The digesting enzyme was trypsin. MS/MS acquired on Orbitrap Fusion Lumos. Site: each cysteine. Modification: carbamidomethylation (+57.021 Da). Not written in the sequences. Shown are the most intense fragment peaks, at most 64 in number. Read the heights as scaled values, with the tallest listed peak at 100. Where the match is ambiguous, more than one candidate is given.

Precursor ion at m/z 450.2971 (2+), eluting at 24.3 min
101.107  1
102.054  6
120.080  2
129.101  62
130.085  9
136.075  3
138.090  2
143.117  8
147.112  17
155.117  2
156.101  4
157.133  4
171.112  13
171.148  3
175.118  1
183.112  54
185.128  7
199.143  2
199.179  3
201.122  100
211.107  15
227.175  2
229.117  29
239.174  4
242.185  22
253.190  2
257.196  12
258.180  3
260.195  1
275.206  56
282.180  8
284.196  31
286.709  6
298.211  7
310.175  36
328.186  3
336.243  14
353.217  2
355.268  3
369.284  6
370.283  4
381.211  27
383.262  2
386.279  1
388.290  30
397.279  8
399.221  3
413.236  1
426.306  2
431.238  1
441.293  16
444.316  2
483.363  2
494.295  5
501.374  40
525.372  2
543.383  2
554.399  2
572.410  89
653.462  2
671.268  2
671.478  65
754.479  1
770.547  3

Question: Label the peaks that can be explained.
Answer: 101.107 imm. K, 102.054 a1, 129.101 y1-H2O, 130.085 y1-NH3, 143.117 int VA-CO, 147.112 y1, 157.133 int AL-CO, 171.112 int VA, 171.148 int VV-CO, 185.128 int AL, 199.143 int VV, 199.179 int LI-CO, 201.122 a2, 211.107 b2-H2O, 227.175 int LI, 229.117 b2, 242.185 int IK, 257.196 y2-H2O, 258.180 y2-NH3, 275.206 y2, 284.196 int VAL, 286.709 y5 2+, 298.211 int ALI, 310.175 b3-H2O, 328.186 b3, 336.243 y6 2+, 355.268 int LIK, 370.283 y3-H2O, 381.211 b4-H2O, 383.262 int VVAL, 388.290 y3, 397.279 int VALI, 399.221 b4, 426.306 int ALIK, 441.293 p-H2O 2+, 483.363 y4-H2O, 494.295 b5-H2O, 501.374 y4, 572.410 y5, 671.478 y6, 770.547 y7

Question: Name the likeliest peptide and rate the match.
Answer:
#1 EVVALIKK (confidence 99%)